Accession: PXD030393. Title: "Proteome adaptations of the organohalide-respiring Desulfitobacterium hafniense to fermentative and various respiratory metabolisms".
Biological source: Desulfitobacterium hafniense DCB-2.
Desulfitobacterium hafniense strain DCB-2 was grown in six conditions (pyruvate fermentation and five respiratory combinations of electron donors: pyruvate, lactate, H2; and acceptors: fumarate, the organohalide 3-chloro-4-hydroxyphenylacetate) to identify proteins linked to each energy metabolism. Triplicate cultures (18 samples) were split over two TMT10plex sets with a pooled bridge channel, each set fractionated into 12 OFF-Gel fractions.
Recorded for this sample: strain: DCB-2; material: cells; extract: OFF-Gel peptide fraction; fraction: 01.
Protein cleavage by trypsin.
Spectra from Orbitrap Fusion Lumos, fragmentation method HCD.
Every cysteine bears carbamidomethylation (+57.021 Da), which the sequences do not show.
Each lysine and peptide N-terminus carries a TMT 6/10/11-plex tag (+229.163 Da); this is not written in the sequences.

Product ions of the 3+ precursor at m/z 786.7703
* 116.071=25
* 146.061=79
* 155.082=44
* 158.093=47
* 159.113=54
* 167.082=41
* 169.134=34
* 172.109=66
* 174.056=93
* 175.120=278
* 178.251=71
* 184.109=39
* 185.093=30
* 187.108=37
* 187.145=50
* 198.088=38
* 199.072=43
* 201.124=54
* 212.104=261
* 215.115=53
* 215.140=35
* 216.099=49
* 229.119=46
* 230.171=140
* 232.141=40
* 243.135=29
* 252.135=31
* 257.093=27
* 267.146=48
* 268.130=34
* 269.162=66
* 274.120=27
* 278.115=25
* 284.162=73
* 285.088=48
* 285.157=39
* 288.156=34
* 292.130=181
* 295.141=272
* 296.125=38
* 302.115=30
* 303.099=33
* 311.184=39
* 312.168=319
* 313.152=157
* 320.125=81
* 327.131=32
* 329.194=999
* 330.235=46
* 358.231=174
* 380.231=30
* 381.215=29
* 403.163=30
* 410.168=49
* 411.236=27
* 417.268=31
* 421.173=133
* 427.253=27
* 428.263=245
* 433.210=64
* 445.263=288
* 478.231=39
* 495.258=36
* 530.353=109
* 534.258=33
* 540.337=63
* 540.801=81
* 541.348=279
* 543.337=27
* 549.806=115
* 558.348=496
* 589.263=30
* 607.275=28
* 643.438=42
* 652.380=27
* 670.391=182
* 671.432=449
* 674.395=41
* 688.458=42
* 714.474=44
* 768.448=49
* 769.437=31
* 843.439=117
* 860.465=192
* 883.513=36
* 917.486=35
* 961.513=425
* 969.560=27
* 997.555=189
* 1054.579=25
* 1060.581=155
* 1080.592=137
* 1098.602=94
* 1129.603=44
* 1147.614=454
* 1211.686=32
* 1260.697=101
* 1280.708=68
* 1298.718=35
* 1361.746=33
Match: QSLLDPNTLSVTW[+3.9949]ELVPGR
Conf.: 90%
Error: +4.1 ppm
Explained intensity: 84%
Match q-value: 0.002
Observed mass: 2357.289 Da
Residues the ladder does not order: D5-P6
Fragment assignments:
155.08,internal PG
158.09,y1-NH3
159.11,internal SV-CO
175.12,y1
184.11,internal PN-CO
187.11,internal SV
187.15,internal TL-CO
198.09,internal NT-H2O
201.12,internal SL
212.10,internal PN
215.12,y2-NH3
215.14,internal TL
216.10,internal NT
229.12,internal LD
230.17,tag ion
232.14,y2
243.14,internal EL
274.12,internal TW[+3.9949]-H2O
288.16,internal SVT
292.13,internal TW[+3.9949]
295.14,internal PNT-H2O
302.12,internal W[+3.9949]E-H2O
311.18,y3-H2O
312.17,y3-NH3
313.15,internal PNT
320.13,internal W[+3.9949]E
327.13,internal DPN
329.19,y3
330.24,a1
358.23,b1
403.16,internal TW[+3.9949]E-H2O
411.24,y4-NH3
417.27,a2
421.17,internal TW[+3.9949]E
427.25,b2-H2O
428.26,y4
433.21,internal W[+3.9949]EL
445.26,b2
478.23,internal SVTW[+3.9949]
530.35,a3
534.26,internal TW[+3.9949]EL
540.34,b3-H2O
541.35,y5
558.35,b3
643.44,a4
652.38,y6-H2O
670.39,y6
671.43,b4
768.45,b5-H2O
769.44,b5-NH3
843.44,y7-NH3
860.47,y7
883.51,b6
961.51,y8
969.56,a7
997.56,b7
1060.58,y9
1080.59,b8-H2O
1098.60,b8
1129.60,y10-H2O
1147.61,y10
1211.69,b9
1260.70,y11
1280.71,b10-H2O
1298.72,b10
1361.75,y12